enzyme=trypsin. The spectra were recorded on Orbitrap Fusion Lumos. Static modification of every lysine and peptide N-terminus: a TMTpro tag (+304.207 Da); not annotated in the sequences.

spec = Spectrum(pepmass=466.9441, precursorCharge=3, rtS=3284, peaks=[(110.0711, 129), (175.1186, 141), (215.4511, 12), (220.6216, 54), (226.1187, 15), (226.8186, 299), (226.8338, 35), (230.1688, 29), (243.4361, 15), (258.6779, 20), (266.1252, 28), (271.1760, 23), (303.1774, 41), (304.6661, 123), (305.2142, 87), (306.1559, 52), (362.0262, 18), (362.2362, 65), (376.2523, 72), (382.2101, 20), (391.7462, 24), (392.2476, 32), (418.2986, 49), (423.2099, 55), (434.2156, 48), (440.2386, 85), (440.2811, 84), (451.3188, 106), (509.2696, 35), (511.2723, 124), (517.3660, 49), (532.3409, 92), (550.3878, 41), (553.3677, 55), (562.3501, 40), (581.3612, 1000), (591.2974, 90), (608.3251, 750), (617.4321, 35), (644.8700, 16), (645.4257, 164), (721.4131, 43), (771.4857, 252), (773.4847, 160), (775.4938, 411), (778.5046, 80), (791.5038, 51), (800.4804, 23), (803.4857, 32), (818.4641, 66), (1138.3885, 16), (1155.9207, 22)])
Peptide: YLPLPAHQR, probability 98%
Modified residues: only the fixed ones | Error: +0.0 ppm | Intensity explained: 60% | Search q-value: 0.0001 | Neutral mass: 1397.810 Da
Marked peaks:
ion	m/z
immonium H	110.07
y1	175.12
y3++	220.62
internal HQ	266.13
y2	303.18
y5++	304.67
whole tag	305.21
internal PAH	306.16
y3-NH3	423.21
internal PAHQ	434.22
y3	440.24
a1	440.28
y4	511.27
a2	553.37
b2	581.36
y5-NH3	591.30
y5	608.33
y6	721.41
b4-H2O	773.48
b4	791.50
y7	818.46